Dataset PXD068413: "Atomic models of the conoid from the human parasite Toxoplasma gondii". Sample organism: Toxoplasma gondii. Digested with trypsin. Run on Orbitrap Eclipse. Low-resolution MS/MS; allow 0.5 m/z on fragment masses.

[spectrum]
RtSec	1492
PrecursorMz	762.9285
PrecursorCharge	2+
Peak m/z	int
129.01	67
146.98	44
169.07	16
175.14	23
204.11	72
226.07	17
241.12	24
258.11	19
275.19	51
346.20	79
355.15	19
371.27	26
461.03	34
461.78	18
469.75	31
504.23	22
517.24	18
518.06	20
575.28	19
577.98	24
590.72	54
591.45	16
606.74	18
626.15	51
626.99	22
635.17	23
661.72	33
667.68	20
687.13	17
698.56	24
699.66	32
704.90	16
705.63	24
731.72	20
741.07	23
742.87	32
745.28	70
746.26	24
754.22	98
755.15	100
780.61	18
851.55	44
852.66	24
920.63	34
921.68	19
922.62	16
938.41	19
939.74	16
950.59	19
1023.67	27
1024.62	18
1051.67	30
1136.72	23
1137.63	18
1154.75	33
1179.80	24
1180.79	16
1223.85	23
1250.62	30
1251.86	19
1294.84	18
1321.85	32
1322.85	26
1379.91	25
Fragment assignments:
y1 +K: 146.98
y2 +G: 204.11
y3 +A: 275.19
y4 +A: 346.20
y8: 745.28
y13: 1154.75
y13++: 577.98
b2 +TR: 258.11
b3 +L: 371.27
b8: 780.61
b9 +A: 851.55
b10 +S: 938.41
b10++: 469.75
b11 +I: 1051.67
b12 +Q: 1179.80
b13 +A: 1250.62
b13++: 626.15
b14 +A: 1321.85
b14++: 661.72
y1-H2O: 129.01
y13-H2O: 1136.72
b2-NH3: 241.12
b6-NH3: 635.17
prec-H2O++: 754.22
y8 isotope: 746.26
b9 isotope: 852.66
y13-H2O isotope: 1137.63
b12 isotope: 1180.79
b14 isotope: 1322.85
Peptide matches:
1. TRLPPSAGASIQAAGK | 99%
Mods: none
Molecular formula: C65H113N21O21
Precursor error: +0.3 ppm
Explained intensity: 56%
Bonds covered: 10 of 15
Species: Toxoplasma gondii
Neutral mass: 1523.842 Da